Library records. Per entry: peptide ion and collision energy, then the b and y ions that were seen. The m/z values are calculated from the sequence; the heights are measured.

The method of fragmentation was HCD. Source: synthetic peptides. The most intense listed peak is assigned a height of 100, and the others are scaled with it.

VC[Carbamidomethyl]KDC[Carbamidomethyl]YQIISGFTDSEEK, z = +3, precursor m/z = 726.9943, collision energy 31
147.113 6 y1
260.106 11 b2
276.155 9 y2
388.201 3 b3
405.198 4 y3
413.665 3 b6++
477.694 34 b7++
492.230 20 y4
503.228 5 b4
534.236 15 b8++
590.778 1 b9++
607.257 10 y5
634.294 2 b10++
663.259 5 b5
708.305 20 y6
736.339 1 b12++
826.322 8 b6
844.376 1 b14++
855.373 16 y7
912.395 44 y8
954.381 31 b7
960.438 3 y16++
999.427 100 y9
1040.453 4 y17++
1067.465 20 b8
1112.511 35 y10
1180.549 1 b9
1225.595 7 y11

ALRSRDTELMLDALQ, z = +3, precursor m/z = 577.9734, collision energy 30
147.076 56 y1
260.160 7 y2
331.198 1 y3
350.198 2 b6++
465.244 2 b8++
521.786 2 b9++
584.363 1 b5
587.306 8 b10++
643.848 6 b11++
699.390 2 b6
701.361 89 b12++
736.880 100 b13++
793.422 72 b14++
929.480 1 b8

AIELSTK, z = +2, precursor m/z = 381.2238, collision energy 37
147.113 94 y1
185.128 33 b2
248.160 83 y2
335.193 100 y3
448.277 32 y4
577.319 43 y5
690.403 5 y6

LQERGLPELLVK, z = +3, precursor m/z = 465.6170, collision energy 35
147.113 100 y1
242.150 10 b2
246.181 27 y2
292.661 3 b5++
349.203 4 b6++
349.726 27 y6++
359.265 11 y3
434.779 12 y8++
462.251 15 b8++
472.349 14 y4
512.829 4 y9++
518.793 4 b9++
527.294 4 b4
577.351 25 y10++
584.315 17 b5
601.392 12 y5
641.380 38 y11++
697.399 20 b6
698.445 27 y6
923.495 14 b8
1036.579 8 b9

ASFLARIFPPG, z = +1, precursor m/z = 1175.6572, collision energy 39
159.076 4 b2
173.092 66 y2
270.145 100 y3
306.145 74 b3
417.213 9 y4
419.229 53 b4
490.266 29 b5
646.367 99 b6
686.398 6 y6
757.436 5 y7
759.451 10 b7
906.520 11 b8
1017.588 4 y9

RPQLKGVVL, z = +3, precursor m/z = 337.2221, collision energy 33
132.102 100 y1
254.161 21 b2
340.714 11 b6++
382.220 13 b3
390.248 11 b7++
495.304 40 b4
623.399 46 b5
680.420 33 b6
779.489 10 b7

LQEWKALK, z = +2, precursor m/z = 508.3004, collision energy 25
147.113 16 y1
242.150 56 b2
260.197 4 y2
331.234 8 y3
371.193 12 b3
378.706 1 b6++
387.729 1 y6++
435.248 1 b7++
451.758 39 y7++
459.329 6 y4
557.272 3 b4
645.408 21 y5
685.367 2 b5
756.404 4 b6
774.451 100 y6
869.488 14 b7
902.509 11 y7

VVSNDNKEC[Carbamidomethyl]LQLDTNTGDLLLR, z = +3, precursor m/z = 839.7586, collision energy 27
175.119 19 y1
199.144 90 b2
286.176 15 b3
288.203 17 y2
400.219 3 b4
401.287 13 y3
451.259 2 y8++
501.783 3 y9++
514.371 27 y4
515.246 10 b5
523.732 13 b9++
580.274 11 b10++
615.838 5 y11++
629.289 5 b6
629.398 9 y5
644.304 33 b11++
679.867 4 y12++
686.420 54 y6
700.846 12 b12++
757.384 4 b7
758.359 8 b13++
787.467 49 y7
808.883 10 b14++
865.904 2 b15++
886.427 12 b8
901.510 49 y8
916.428 5 b16++
944.993 4 y16++
1002.015 9 y17++
1002.558 69 y9
1046.457 15 b9
1059.528 7 y18++
1116.550 12 y19++
1117.585 100 y10
1160.066 83 y20++
1209.600 5 y21++
1230.669 57 y11
1287.600 13 b11
1358.727 14 y12
1400.684 5 b12
1471.812 3 y13
1515.711 4 b13
1631.842 3 y14
1760.885 2 y15

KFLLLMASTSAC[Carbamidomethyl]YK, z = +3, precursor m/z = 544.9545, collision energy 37
147.113 72 y1
276.171 6 b2
310.176 72 y2
389.255 20 b3
470.207 57 y3
502.339 59 b4
541.244 42 y4
615.423 100 b5
628.276 78 y5
729.324 33 y6
746.463 34 b6
816.356 47 y7
887.393 33 y8

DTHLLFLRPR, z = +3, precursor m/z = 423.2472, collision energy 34
136.589 1 y2++
175.119 6 y1
214.640 1 y3++
217.082 3 b2
271.182 2 y4++
272.172 8 y2
344.716 9 y5++
354.141 7 b3
401.258 40 y6++
428.273 1 y3
457.800 100 y7++
467.225 3 b4
498.785 1 b8++
526.330 34 y8++
541.357 2 y4
576.854 1 y9++
580.309 2 b5
688.425 4 y5
727.377 1 b6
801.509 4 y6
914.593 1 y7

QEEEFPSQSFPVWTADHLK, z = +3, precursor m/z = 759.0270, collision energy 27
147.113 5 y1
258.108 5 b2
397.256 5 y3
533.788 44 y9++
607.322 8 y10++
663.262 8 b5
684.367 7 y6
806.910 64 y14++
870.447 34 y7
880.444 23 y15++
969.515 7 y8
1066.568 100 y9
1213.636 7 y10
1300.668 6 y11

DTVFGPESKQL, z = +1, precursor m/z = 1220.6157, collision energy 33
217.082 32 b2
260.160 32 y2
316.150 41 b3
388.255 59 y3
463.219 16 b4
475.287 62 y4
520.240 20 b5
604.330 3 y5
617.293 6 b6
701.383 100 y6
746.336 11 b7
758.404 98 y7
833.368 11 b8
905.473 62 y8
961.463 8 b9
1004.541 14 y9
1089.521 56 b10
1105.589 10 y10

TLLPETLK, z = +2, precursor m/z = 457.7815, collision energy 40
147.113 75 y1
215.139 100 b2
260.197 21 y2
294.174 10 y5++
361.245 40 y3
490.287 8 y4
554.318 9 b5
587.340 89 y5
700.424 42 y6

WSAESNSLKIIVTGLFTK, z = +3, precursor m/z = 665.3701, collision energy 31
147.113 76 y1
248.160 32 y2
274.119 30 b2
395.229 18 y3
565.334 43 y5
666.382 100 y6
760.956 33 y14++
765.451 57 y7
825.477 34 y15++
860.996 96 y16++
878.535 59 y8
904.512 93 y17++
991.619 32 y9
1119.714 12 y10